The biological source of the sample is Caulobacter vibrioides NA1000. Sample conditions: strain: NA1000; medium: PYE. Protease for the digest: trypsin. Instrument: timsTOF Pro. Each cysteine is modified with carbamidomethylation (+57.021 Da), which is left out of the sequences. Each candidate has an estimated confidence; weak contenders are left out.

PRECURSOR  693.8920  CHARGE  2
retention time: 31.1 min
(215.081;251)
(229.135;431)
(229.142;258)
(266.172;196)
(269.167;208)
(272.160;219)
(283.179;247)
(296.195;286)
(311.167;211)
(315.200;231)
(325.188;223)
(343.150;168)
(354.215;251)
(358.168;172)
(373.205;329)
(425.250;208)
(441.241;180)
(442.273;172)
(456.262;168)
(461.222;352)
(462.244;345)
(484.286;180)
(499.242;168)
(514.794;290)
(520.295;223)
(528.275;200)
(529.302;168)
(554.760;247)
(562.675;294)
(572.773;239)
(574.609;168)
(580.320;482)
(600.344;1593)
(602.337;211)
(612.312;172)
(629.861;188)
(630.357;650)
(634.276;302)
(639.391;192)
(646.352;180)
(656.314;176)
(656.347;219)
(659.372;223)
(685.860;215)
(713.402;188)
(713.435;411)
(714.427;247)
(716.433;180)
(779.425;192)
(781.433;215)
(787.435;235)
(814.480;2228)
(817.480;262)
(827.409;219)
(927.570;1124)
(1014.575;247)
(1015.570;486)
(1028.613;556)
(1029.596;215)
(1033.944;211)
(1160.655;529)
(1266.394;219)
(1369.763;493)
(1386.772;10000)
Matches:
#1 AGVMTLTLARPEK, 90%
#2 AGVMTITLARPEK, 10%
Mass alone cannot separate the I and L versions.
PTMs: none
Calculated mass: 1385.7701 Da
Cleavages seen: 9 of 12
Source protein: Enoyl-CoA hydratase (CCNA_00401, A0A0H3C585)
Residues: 11-23
Measured neutral mass: 1385.769 Da
Peak assignments for the first candidate: 1386.772 = prec, 814.480 = y_7, 600.344 = y_5, 927.570 = y_8, 1028.613 = y_9, 580.320 = y_10 2+, 713.435 = y_6, 373.205 = y_3, 1014.575 = b_10, 787.435 = b_8, 656.347 = b_7-H2O, 629.861 = y_11 2+, 442.273 = TLAR internal, 529.302 = y_4